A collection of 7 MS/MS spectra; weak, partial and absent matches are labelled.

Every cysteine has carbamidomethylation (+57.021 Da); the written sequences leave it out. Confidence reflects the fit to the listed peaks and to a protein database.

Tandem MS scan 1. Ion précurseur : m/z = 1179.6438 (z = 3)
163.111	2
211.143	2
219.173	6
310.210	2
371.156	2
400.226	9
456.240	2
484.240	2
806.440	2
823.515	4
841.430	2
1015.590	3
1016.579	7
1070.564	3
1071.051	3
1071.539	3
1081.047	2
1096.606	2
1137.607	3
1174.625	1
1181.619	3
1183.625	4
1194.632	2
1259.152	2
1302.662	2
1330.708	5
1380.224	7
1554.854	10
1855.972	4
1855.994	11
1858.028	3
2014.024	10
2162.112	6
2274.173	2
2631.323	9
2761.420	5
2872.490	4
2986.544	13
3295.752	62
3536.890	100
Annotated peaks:
400.226 y4
823.515 y8
1096.606 y11 +GSE
1183.625 y12 +S
1330.708 y13 +F
2014.024 y19
1081.047 y20 2+ +F
2274.173 y21 +L
1137.607 y21 2+
2631.323 y24 +DEL
1380.224 y25 2+ +K
2872.490 y26 +L
2986.544 y27 +N
3295.752 y30 +PIV
3536.890 precursor
211.143 PI internal
310.210 VPI internal
371.156 SEGP internal
Shortlist:
#1 AAVPIVNLKDELLFPSWEALFSGSEGPLK(+28.03)PGAR (prob. 35%)

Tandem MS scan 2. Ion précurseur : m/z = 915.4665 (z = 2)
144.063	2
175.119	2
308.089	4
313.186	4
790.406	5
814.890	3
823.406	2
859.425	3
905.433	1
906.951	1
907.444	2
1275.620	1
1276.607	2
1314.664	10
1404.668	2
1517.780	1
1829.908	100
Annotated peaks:
175.119 y1 +R
790.406 y6
905.433 y7 +D
1275.620 y10 +EQL
1404.668 y11 +E
823.406 y13 2+ +QL
313.186 b3 +IAQ
814.890 y13-NH3 2+
906.951 precursor-NH3 2+
Shortlist:
#1 IAQLEEQLDNETK(+14.02)ER (prob. 25%)
#2 IAQLEEQLDNE(+14.02)TKER (prob. 10%)
#3 IAQLEEQLDNETKE(+14.02)R (prob. 10%)
Same sequence; the site is what is uncertain.

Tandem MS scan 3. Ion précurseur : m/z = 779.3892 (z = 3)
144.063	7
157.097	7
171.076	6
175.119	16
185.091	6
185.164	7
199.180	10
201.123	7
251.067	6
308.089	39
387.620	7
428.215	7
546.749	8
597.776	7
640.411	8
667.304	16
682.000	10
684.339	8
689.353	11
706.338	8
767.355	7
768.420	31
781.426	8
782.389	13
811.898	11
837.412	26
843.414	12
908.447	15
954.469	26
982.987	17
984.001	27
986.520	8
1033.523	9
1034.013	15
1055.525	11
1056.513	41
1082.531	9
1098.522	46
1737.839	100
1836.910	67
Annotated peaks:
768.420 y7
1737.839 y15
1836.910 y16 +V
954.469 y17 2+ +A
982.987 y18 2+ +G
1033.523 y19 2+ +T
157.097 b2 +GV
Shortlist:
#1 GVNTGAVGSYIYDRDPEGK(+14.02)VQP (prob. 25%)
#2 GVNTGAVGSYIYDRDPE(+14.02)GKVQP (prob. 10%)
Same sequence; the site is what is uncertain.

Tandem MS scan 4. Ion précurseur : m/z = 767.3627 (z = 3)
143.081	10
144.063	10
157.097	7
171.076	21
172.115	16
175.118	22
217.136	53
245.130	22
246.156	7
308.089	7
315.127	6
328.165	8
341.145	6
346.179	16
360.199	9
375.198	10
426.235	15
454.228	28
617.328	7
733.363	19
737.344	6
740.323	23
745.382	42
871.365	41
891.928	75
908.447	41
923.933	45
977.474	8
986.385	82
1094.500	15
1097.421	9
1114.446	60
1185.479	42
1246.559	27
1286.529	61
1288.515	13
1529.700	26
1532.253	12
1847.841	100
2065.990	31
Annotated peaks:
175.118 y1 +R
360.199 y3 +QG
1529.700 y15
923.933 y18 2+ +P(+15.99)GF
171.076 b2 +GP(+15.99)
341.145 b4 +P(+15.99)G
454.228 b5 +L
891.928 y18-CH4SO 2+
2065.990 y21-CH4SO
143.081 a2
426.235 a5
Shortlist:
#1 GP(+15.99)P(+15.99)GLP(+15.99)GFP(+15.99)GSP(+15.99)GPM(+15.99)GIRGDQGR (prob. 25%)
#2 GP(+15.99)P(+15.99)GLP(+15.99)GFP(+15.99)GSP(+15.99)GP(+15.99)MGIRGDQGR (prob. 10%)
Same sequence; the site is what is uncertain.

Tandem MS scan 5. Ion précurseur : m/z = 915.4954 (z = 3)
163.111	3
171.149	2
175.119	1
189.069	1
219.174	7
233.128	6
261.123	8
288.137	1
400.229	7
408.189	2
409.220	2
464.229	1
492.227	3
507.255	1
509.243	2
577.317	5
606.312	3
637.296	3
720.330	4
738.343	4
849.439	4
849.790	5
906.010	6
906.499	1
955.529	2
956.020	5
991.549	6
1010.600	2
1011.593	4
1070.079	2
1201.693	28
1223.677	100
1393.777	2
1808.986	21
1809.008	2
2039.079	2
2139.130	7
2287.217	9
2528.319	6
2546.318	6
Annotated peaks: nothing assigned
Shortlist: no confident match

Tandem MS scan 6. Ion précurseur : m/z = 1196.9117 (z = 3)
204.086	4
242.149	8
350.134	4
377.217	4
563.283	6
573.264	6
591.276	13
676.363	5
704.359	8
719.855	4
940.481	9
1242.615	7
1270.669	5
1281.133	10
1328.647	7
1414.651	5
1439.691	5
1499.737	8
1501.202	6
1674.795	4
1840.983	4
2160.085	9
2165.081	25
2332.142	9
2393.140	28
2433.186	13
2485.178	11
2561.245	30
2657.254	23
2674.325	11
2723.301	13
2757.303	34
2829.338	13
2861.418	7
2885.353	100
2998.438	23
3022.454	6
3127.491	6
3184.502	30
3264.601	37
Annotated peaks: nothing assigned
Shortlist: none found

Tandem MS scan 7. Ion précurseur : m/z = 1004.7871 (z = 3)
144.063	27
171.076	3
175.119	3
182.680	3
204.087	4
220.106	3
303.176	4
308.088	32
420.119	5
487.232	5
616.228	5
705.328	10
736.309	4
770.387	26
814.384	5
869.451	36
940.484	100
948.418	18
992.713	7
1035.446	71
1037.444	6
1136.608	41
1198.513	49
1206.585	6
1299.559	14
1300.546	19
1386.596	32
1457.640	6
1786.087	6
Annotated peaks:
175.119 y1 +R
303.176 y2 +Q
705.328 y5 +CEL
948.418 y7 +NE
1035.446 y8 +S
1198.513 y9 +Y
1299.559 y10 +T
1386.596 y11 +S
1457.640 y12 +A
487.232 b4
770.387 b7 +PSV
869.451 b8 +V
940.484 b9 +A
1136.608 b11 +PV
420.119 CGSD internal
Shortlist:
#1 K(+14.02)SPCPSVVAPVCGSDASTYSNECELQR (prob. 85%)
Monoisotopic mass: 3011.3423 Da
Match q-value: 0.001

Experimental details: The specimen is from Homo sapiens. Protease: trypsin. Instrument = Q Exactive.